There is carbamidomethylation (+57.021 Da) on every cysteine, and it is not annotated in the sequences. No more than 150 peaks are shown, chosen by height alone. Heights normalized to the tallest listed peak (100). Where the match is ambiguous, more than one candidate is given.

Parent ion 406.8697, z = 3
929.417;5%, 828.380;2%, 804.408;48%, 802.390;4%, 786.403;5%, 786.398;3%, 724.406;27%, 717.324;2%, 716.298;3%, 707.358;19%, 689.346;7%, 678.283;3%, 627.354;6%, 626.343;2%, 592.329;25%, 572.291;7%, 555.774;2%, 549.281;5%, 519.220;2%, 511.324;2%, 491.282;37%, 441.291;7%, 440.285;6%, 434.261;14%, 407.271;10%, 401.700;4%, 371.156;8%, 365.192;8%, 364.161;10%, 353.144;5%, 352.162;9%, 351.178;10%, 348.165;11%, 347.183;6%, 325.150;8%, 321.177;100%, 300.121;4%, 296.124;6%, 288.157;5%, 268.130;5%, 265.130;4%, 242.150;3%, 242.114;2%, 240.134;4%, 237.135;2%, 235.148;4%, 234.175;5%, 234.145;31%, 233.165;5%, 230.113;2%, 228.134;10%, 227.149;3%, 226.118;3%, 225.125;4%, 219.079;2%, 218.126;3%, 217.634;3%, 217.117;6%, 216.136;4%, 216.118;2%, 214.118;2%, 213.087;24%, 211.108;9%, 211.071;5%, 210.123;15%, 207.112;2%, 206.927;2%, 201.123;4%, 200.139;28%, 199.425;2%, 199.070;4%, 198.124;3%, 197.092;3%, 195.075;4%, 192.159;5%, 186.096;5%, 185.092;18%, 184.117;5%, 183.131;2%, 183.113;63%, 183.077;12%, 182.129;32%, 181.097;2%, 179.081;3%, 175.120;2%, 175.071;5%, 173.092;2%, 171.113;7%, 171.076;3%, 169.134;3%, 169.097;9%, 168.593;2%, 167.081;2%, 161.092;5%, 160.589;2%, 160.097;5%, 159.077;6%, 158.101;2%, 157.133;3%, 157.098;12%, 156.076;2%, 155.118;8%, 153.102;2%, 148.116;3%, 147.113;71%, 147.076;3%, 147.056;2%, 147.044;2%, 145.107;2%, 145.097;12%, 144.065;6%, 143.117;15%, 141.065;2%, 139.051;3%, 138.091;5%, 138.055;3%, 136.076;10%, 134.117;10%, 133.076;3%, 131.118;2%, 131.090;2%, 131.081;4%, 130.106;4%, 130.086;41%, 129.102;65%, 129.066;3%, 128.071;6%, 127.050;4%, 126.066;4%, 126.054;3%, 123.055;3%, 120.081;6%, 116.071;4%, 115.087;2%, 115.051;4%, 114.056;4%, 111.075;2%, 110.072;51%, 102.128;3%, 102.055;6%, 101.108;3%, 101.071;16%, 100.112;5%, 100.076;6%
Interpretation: SPEEARDISSK (secure, 99%)
Chemical formula: C49H83N15O21
Calculated mass: 1217.5888 Da
Matched intensity: 32%
Backbone bonds with an ion: 5 of 10
Protein: Succinate--CoA ligase [ADP-forming] subunit beta, mitochondrial (sucla2, Q6PBI0)
Organism: Danio rerio
Neutral mass: 1217.587 Da
Fragment assignments:
K immonium	101.108
E immonium	102.055
y1-H2O	129.102
y1-NH3	130.086
y1-H2O M+1	130.106
y1-NH3 M+1	131.090
y1	147.113
y1 M+1	148.116
a2	157.098
a2 M+1	158.101
y3 2+	161.092
b2-H2O	167.081
b2	185.092
b2 M+1	186.096
y2-H2O	216.136
y2-NH3	217.117
y4 2+	217.634
y2	234.145
y2 M+1	235.148
int ISS	288.157
b3-H2O	296.124
y3	321.177
y4	434.261

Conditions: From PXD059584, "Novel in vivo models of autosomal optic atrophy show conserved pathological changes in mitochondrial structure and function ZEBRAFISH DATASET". Sample source (organism): Danio rerio. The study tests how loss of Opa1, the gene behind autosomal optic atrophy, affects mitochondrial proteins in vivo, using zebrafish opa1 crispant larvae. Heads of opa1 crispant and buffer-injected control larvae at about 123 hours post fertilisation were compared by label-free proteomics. Peptides were produced with trypsin as the protease. Data were collected on Q Exactive. The peak lists were processed by MaxQuant, which moves fragments of known charge to their 1+ m/z.